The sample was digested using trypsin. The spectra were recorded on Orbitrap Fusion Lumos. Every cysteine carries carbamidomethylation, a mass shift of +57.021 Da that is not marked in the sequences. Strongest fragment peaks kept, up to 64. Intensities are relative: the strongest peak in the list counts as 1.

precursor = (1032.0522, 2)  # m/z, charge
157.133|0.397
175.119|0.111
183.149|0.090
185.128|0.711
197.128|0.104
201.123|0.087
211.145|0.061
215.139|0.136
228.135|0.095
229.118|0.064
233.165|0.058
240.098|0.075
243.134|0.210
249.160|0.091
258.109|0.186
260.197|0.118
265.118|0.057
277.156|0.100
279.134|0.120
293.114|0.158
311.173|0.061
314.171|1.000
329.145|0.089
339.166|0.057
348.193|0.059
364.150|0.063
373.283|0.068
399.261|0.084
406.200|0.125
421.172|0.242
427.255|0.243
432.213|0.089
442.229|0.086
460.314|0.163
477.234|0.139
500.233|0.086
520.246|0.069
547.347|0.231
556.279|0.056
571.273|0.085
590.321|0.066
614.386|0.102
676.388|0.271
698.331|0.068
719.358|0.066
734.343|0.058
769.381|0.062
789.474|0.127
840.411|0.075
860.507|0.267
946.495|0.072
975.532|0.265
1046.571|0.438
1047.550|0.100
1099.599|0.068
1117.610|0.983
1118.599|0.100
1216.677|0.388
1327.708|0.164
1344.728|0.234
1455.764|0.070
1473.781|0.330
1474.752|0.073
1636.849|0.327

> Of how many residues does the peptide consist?
Residue count: 19.

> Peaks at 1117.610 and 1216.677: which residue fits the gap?
Subtraction gives 99.067, which matches the residue mass of valine (V) (99.068).

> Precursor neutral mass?
Multiplying (m/z − 1.00728) by 2 gives a neutral mass of 2062.090 Da.

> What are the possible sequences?
AIEIYEQVAADAIESSLLK (firm)

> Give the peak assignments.
y2 at 260.197, y3 at 373.283, y4 at 460.314, y5 at 547.347, y6 at 676.388, y7 at 789.474, y8 at 860.507, y9 at 975.532, y10 at 1046.571, y11 at 1117.610, y12 at 1216.677, y13 at 1344.728, y14 at 1473.781, y15 at 1636.849, b2 at 185.128, b3 at 314.171, b4 at 427.255, b5 at 590.321, b6 at 719.358, b8 at 946.495, y11-H2O at 1099.599, y13-NH3 at 1327.708, y14-H2O at 1455.764, a2 at 157.133, a4 at 399.261, internal-SL at 201.123, internal-IE-CO at 215.139, internal-QV at 228.135, internal-EQ-H2O at 240.098, internal-IE at 243.134, internal-IY-CO at 249.160, internal-EQ at 258.109, internal-YE-CO at 265.118, internal-IY at 277.156, internal-YE at 293.114, internal-AADA at 329.145, internal-EIY at 406.200, internal-YEQ at 421.172